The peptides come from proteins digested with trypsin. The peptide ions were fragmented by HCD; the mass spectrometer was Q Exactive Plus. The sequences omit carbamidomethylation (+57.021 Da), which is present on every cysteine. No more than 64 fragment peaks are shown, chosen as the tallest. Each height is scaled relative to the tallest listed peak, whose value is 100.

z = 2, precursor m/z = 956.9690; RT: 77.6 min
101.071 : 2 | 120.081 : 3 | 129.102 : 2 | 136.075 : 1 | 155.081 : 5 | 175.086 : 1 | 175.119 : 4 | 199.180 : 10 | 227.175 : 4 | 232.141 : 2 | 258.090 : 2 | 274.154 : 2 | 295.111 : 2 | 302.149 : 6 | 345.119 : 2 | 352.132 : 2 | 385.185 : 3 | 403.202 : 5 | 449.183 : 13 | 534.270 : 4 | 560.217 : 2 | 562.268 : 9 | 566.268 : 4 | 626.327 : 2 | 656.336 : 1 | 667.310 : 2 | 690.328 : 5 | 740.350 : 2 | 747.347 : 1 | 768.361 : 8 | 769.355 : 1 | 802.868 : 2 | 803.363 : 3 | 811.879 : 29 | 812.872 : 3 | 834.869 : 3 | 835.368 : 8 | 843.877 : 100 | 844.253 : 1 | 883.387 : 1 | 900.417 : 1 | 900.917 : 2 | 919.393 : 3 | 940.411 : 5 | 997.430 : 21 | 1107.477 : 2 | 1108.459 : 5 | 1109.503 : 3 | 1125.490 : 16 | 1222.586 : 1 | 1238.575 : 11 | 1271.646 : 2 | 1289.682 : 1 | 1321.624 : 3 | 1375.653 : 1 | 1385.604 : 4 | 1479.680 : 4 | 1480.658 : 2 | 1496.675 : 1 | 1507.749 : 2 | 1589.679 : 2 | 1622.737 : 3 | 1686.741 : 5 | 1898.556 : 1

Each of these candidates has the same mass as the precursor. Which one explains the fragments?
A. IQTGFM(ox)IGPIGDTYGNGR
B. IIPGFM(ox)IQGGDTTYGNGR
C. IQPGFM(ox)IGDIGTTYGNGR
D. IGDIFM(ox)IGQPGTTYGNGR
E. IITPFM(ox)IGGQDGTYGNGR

The peptide is IIPGFM(ox)IQGGDTTYGNGR (B). Matched b and y ions by option: 6 for A, 17 for B, 8 for C, 7 for D and 9 for E.

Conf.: 99%
Peak assignments:
- 101.071: imm Q
- 120.081: imm F
- 136.075: imm Y
- 155.081: PG internal
- 175.119: y1
- 199.180: a2
- 227.175: b2
- 232.141: y2
- 295.111: FM(ox) internal
- 302.149: PGF internal
- 352.132: GFM(ox) internal
- 403.202: y4
- 449.183: PGFM(ox) internal
- 562.268: PGFM(ox)I internal
- 566.268: y5
- 667.310: y6
- 690.328: PGFM(ox)IQ internal
- 768.361: y7
- 811.879: y16-64(2+)
- 834.869: y16-18(2+)
- 835.368: y16-17(2+)
- 843.877: y16(2+)
- 883.387: y8
- 900.417: y17(2+)
- 900.917: y17(2+) iso1
- 940.411: y9
- 997.430: y10
- 1107.477: y11-18
- 1108.459: y11-17
- 1125.490: y11
- 1238.575: y12
- 1385.604: y13
- 1589.679: y15
- 1686.741: y16